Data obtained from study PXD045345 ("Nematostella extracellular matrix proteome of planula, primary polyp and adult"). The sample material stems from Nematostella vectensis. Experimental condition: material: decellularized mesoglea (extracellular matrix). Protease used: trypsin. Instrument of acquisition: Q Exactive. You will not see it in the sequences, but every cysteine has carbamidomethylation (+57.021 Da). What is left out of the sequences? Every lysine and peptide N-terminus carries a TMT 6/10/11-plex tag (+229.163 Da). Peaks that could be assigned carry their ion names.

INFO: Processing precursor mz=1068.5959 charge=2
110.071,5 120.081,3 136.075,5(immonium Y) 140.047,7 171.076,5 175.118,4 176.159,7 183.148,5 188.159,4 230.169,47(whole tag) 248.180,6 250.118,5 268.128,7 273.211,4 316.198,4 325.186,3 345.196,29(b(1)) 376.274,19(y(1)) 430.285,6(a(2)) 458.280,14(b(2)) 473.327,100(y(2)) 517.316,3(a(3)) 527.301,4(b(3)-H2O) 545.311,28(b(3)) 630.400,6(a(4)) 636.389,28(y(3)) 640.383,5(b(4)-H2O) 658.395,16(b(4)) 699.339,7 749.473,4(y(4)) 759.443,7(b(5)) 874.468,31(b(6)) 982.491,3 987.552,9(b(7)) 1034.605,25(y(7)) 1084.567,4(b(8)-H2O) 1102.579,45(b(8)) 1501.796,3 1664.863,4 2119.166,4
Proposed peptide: DLSITDLDPSTIYPK, 0.99
Formula: C91[13C]8H160N18[15N]2O31
Precursor error: +0.2 ppm
Intensity explained: 83%
Protein: Uncharacterized protein (NEMVEDRAFT_v1g247828, A7SWL4)
Taxon: Nematostella vectensis
Precursor neutral mass: 2135.177 Da